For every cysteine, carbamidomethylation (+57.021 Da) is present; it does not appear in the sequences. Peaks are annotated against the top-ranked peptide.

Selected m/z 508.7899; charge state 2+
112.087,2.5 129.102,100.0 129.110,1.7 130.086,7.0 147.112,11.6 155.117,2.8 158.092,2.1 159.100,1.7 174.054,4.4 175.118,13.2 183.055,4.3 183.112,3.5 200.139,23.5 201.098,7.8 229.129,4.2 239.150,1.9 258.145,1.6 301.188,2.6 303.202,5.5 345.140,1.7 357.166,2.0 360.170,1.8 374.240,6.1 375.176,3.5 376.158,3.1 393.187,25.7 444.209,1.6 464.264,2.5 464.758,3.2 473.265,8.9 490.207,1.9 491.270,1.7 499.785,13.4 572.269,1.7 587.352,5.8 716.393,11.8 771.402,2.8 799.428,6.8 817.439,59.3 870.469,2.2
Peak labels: 147.112 is y1; 303.202 is y3; 374.240 is y4; 587.352 is y6; 716.393 is y7; 817.439 is y8; 473.265 is y9^2+; 200.139 is b2; 301.188 is b3; 771.402 is b8; 870.469 is b9; 129.102 is y1-H2O; 130.086 is y1-NH3; 799.428 is y8-H2O; 464.264 is y9-H2O^2+; 464.758 is y9-NH3^2+; 183.112 is b2-NH3; 499.785 is parent-H2O^2+; 345.140 is int. TEN; 444.209 is int. TENV
Top hit: AKTENVAGVK
How sure: 0.99
Theoretical neutral mass: 1015.5662 Da | Intensity explained: 76% | Bonds covered: 8 of 9

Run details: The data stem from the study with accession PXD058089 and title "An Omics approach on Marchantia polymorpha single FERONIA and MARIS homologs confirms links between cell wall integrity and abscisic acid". The material is from Marchantia polymorpha. Sample details: run type: fraction series; material: thallus with rhizoids; pooled conditions: Tak-1, Tak-2, Mpfer-1, Mpmri-1; extract: strong cation exchange fractionation; fraction: SCX fraction 7. Peptides were generated by digestion with trypsin. Instrument: Q Exactive Plus, HCD.